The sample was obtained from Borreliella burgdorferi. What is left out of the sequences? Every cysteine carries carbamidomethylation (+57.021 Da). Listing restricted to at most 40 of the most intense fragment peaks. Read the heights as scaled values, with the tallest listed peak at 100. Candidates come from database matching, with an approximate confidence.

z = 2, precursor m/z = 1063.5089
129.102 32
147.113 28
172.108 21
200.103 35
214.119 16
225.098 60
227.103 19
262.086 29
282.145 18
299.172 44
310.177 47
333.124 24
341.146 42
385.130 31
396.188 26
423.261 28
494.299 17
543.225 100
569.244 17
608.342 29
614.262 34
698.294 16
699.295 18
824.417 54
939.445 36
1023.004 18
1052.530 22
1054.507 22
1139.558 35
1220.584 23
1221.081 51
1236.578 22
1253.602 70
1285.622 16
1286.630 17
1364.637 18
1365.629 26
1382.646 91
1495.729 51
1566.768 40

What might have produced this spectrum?
QAVNM[Oxidation]ALENSLDSENALYK
P(correct): 99%

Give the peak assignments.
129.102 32 y1-H2O
147.113 28 y1
172.108 21 a2
200.103 35 b2
214.119 16 internal-VN
225.098 60 none
227.103 19 none
262.086 29 internal-NM[Oxidation]
282.145 18 b3-NH3
299.172 44 b3
310.177 47 y2
333.124 24 internal-NM[Oxidation]A
341.146 42 none
385.130 31 none
396.188 26 b4-NH3
423.261 28 y3
494.299 17 y4
543.225 100 b5-NH3
569.244 17 none
608.342 29 y5
614.262 34 b6-NH3
698.294 16 none
699.295 18 none
824.417 54 y7
939.445 36 y8
1023.004 18 none
1052.530 22 y9
1054.507 22 parent-H2O²⁺
1139.558 35 y10
1220.584 23 none
1221.081 51 none
1236.578 22 y11-NH3
1253.602 70 y11
1285.622 16 none
1286.630 17 none
1364.637 18 y12-H2O
1365.629 26 y12-NH3
1382.646 91 y12
1495.729 51 y13
1566.768 40 y14

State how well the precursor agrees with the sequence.
That is an error of +1.6 ppm, since the calculated m/z is 1063.5072.

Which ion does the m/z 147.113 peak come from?
The peak at m/z 147.113 is y1: the last residue (K), charge 1+.

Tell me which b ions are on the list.
b2 and b3.